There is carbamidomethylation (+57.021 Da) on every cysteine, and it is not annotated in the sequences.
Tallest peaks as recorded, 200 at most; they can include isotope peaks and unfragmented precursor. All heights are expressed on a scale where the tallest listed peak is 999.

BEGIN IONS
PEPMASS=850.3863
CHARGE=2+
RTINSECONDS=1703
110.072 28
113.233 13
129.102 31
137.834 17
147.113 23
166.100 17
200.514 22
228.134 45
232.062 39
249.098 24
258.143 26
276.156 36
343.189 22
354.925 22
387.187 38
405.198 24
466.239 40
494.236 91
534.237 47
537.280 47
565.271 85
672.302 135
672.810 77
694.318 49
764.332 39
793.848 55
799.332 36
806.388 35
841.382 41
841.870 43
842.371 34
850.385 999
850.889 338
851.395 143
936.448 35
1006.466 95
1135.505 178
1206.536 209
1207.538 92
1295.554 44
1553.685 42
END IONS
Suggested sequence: LNQ(deam)HAELETEEEEK
Estimated confidence: probable, 90%
Alternative assignments: LN(deam)QHAELETEEEEK (outside chance, 5%)
The site of the modification is ambiguous.
Mods: deamidation on Q3
Theoretical neutral mass: 1698.7584 Da
Precursor mass error: -0.2 ppm
Share of listed intensity explained: 92%
Species: Homo sapiens
Neutral mass: 1698.758 Da
Fragment annotation under the best match: H immonium (110.072); y1-H2O (129.102); y1 (147.113); b2 (228.134); y2-H2O (258.143); y2 (276.156); y3-H2O (387.187); y3 (405.198); a4 (466.239); b4 (494.236); y4 (534.237); a5 (537.280); b5 (565.271); y11^2 (672.302); y11^2 isotope (672.810); b6 (694.318); y6 (764.332); y13^2 (793.848); precursor-H2O^2 (841.382); precursor-NH3^2 (841.870); precursor-NH3^2 isotope (842.371); precursor^2 (850.385); precursor^2 isotope (850.889); precursor^2 2nd isotope (851.395); b8 (936.448); y8 (1006.466); y9 (1135.505); y10 (1206.536); y10 isotope (1207.538); b13 (1553.685)

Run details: Sample organism: Homo sapiens. Proteolytic enzyme: trypsin. The method of fragmentation was HCD.